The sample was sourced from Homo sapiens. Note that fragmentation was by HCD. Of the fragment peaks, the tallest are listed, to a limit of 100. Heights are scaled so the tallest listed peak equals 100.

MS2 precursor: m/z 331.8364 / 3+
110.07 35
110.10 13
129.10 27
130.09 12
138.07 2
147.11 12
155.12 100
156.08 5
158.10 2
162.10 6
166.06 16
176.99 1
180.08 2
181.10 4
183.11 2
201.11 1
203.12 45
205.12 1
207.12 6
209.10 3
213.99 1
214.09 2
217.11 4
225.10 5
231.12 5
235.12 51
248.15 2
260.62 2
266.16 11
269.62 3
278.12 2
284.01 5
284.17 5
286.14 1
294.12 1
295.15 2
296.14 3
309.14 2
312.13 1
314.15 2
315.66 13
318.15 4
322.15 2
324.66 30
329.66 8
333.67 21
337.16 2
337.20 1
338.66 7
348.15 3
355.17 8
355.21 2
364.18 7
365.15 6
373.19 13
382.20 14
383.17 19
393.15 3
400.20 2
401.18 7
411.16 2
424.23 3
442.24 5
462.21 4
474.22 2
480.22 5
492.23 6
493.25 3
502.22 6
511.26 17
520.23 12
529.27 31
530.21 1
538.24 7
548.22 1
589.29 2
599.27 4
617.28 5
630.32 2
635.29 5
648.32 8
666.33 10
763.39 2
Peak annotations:
147.11	y1 +K
284.17	y2 +H
355.21	y3 +A
442.24	y4 +S
529.27	y5 +S
666.33	y6 +H
333.67	y6(2+)
763.39	y7 +P
382.20	y7(2+)
231.12	b2 +VM
129.10	y1-H2O
130.09	y1-NH3
266.16	y2-H2O
337.20	y3-H2O
424.23	y4-H2O
511.26	y5-H2O
648.32	y6-H2O
324.66	y6-H2O(2+)
373.19	y7-H2O(2+)
203.12	a2
278.12	internal-SAH-H2O
294.12	internal-HSS-H2O
296.14	internal-SAH
312.13	internal-HSS
322.15	internal-PHS
383.17	internal-HSSA
480.22	internal-PHSSA
617.28	internal-PHSSAH
110.07	Imm-H
Top hit: VMPHSSAHK
Estimated confidence: 99%
Other possibilities: none in contention
PTMs: none | Molecular formula: C42H68N14O12S | Precursor error: +1.2 ppm | Intensity explained: 48% | From protein: HLA class II histocompatibility antigen, DM beta chain (HLA-DMB, P28068) | Position in protein: 156-164 | Protein's organism: Homo sapiens | Measured neutral mass: 992.487 Da | Residues the ladder does not order: V1-M2